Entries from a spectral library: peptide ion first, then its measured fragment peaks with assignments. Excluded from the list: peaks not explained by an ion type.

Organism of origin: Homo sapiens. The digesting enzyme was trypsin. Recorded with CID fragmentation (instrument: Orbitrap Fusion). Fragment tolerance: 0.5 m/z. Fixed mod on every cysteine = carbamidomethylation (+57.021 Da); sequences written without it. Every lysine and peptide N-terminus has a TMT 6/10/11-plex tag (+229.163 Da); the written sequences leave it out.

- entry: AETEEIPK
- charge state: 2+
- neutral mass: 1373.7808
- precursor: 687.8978
# Mass, relative abundance, Ion
273.46, 4, a1
301.42, 8, b1
376.48, 14, y1
402.46, 5, a2
430.46, 16, b2
473.47, 100, y2
474.39, 13, y2 M+1
531.38, 8, b3
568.66, 3, y3-H2O
586.49, 16, y3
587.54, 2, y3 M+1
632.40, 4, a4
660.43, 18, b4
679.26, 15, prec-H2O++
697.60, 3, y4-H2O
715.50, 11, y4
761.41, 6, a5
789.54, 74, b5
874.65, 9, a6
902.61, 78, b6
945.55, 18, y6
END
Confidence in the match: 0.99